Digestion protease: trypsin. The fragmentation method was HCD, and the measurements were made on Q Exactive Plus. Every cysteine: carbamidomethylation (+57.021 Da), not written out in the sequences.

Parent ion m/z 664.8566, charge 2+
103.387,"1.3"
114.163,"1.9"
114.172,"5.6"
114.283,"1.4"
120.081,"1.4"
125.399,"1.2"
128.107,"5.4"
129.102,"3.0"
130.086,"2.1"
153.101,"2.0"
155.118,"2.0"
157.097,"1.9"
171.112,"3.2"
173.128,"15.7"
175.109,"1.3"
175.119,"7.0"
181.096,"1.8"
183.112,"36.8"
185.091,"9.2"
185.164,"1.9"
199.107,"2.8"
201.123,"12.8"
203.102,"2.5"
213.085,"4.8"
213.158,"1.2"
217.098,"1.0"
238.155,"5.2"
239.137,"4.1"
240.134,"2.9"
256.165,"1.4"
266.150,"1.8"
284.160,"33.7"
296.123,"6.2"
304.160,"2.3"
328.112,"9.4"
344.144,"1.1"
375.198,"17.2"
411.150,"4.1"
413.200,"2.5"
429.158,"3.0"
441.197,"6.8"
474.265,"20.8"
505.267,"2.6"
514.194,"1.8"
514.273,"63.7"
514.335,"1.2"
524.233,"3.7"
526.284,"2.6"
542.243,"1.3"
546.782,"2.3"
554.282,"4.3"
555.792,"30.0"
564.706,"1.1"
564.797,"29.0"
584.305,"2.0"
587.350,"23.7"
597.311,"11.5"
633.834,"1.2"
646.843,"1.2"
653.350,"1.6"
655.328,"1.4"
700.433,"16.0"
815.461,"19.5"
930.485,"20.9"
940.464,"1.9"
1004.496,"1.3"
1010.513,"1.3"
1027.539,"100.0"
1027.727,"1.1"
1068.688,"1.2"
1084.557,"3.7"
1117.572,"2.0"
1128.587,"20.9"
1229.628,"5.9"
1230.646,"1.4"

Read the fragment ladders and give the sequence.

The precursor at m/z 664.8566, charge 2+, has a neutral mass of 1327.699 Da.

y series, C-terminal residue first, counted from water plus a proton (19.018):
y1 175.119: +156.101 = R
y2 304.160: +129.041 = E
y3 375.198: +71.038 = A
y4 474.265: +99.067 = V
y5 587.350: +113.085 = L/I
y6 700.433: +113.083 = L/I
y7 815.461: +115.028 = D
y8 930.485: +115.024 = D
y9 1027.539: +97.054 = P
y10 1128.587: +101.048 = T
y11 1229.628: +101.041 = T
Beyond the last y ion, up to the whole peptide (MH+): 99.08 = V

Matched peptide: VTTPDDLLVAER. Calculated mass: 1327.698 Da. Telling L from I takes more than these masses.

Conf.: very strong, 99%
Identified fragments: [(171.112, "VA internal"), (173.128, "a2"), (175.109, "TT-28 internal"), (175.119, "y1"), (181.096, "TP-18 internal"), (183.112, "b2-18"), (185.091, "PD-28 internal"), (185.164, "LV-28 internal"), (199.107, "TP internal"), (201.123, "b2"), (203.102, "TT internal"), (213.085, "PD internal"), (213.158, "LV internal"), (284.160, "b3-18"), (304.160, "y2"), (328.112, "PDD internal"), (344.144, "DDL internal"), (375.198, "y3"), (429.158, "TPDD internal"), (441.197, "PDDL internal"), (474.265, "y4"), (505.267, "y9-18(2+)"), (514.273, "y9(2+)"), (554.282, "PDDLL internal"), (555.792, "y10-18(2+)"), (564.797, "y10(2+)"), (587.350, "y5"), (653.350, "PDDLLV internal"), (700.433, "y6"), (815.461, "y7"), (930.485, "y8"), (1010.513, "y9-17"), (1027.539, "y9"), (1128.587, "y10"), (1229.628, "y11")]